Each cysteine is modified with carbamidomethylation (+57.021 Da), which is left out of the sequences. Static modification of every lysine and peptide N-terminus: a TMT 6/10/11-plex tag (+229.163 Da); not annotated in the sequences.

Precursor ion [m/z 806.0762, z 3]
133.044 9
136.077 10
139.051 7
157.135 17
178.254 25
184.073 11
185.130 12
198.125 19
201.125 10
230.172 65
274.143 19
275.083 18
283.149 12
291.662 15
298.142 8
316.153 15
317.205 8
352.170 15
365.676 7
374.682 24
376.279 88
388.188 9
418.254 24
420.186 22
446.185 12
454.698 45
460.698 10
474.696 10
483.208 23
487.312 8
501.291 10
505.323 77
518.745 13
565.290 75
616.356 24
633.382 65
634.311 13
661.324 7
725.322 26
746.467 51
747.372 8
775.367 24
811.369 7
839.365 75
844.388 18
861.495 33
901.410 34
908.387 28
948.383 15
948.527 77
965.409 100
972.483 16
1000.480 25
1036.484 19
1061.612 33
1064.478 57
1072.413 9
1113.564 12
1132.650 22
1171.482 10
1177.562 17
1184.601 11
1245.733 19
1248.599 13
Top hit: STM(ox)CNCGVLSISDLQEK
Probability correct: 99%
Mods: oxidation on M3 | Molecular formula: C93[13C]8H172N24[15N]2O35S3 | Monoisotopic mass: 2415.1850 Da | Precursor mass error: +9.0 ppm | Explained intensity: 52% | Bonds covered: 12 of 16 | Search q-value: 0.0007 | Organism: Desulfitobacterium hafniense | Order taken from the database: C6-S10
What each peak is:
133.044: imm(C(cam))
201.125: int(LS)
230.172: whole tag
275.083: int(CN)
298.142: int(ISD-18)
316.153: int(ISD)
317.205: b1
376.279: y1
418.254: b2
487.312: y2-18
501.291: b3-64
505.323: y2
565.290: b3
616.356: y3-17
633.382: y3
661.324: b4-64
725.322: b4
746.467: y4
775.367: b5-64
811.369: a5
839.365: b5
861.495: y5
948.527: y6
1061.612: y7

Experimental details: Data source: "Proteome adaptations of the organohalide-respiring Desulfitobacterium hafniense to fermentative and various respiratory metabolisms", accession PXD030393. The biological source of the sample is Desulfitobacterium hafniense DCB-2. The protease here was trypsin. Fragmentation was carried out by HCD, with Orbitrap Fusion Lumos as the instrument.